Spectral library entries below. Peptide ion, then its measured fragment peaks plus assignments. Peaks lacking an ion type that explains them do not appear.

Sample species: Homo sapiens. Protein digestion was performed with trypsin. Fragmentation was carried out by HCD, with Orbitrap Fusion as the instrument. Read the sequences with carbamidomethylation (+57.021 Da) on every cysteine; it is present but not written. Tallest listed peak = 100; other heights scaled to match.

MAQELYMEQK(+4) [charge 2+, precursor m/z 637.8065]
133.127/33 y1-H2O
136.076/39 imm Y
151.137/23 y1
175.090/54 a2
279.195/36 y2
331.144/27 b3
371.190/20 internal QEL
390.228/44 y3-H2O
408.235/25 y3
527.765/38 y8-H2O++
539.280/58 y4
702.341/100 y5
815.427/66 y6
944.468/78 y7
1055.497/27 y8-NH3
1072.519/26 y8
1143.574/33 y9
Estimated confidence: confident, 99%

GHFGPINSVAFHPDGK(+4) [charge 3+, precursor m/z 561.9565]
120.081/25 imm F
167.093/24 a2
195.088/94 b2
208.159/37 y2
285.134/11 internal HF
323.184/10 y3
324.144/10 b3-H2O
342.157/31 b3
356.173/30 internal AFH
396.692/19 b8-H2O++
399.177/33 b4
402.228/13 y4-H2O
420.239/90 y4
496.227/18 b5
539.287/14 y5-H2O
557.301/26 y5
581.315/11 a6
609.315/48 b6
704.362/35 y6
723.356/29 b7
775.402/100 y7
792.377/32 b8-H2O
810.390/34 b8
874.470/24 y8
961.498/26 y9
1075.548/28 y10
Estimated confidence: confident, 99%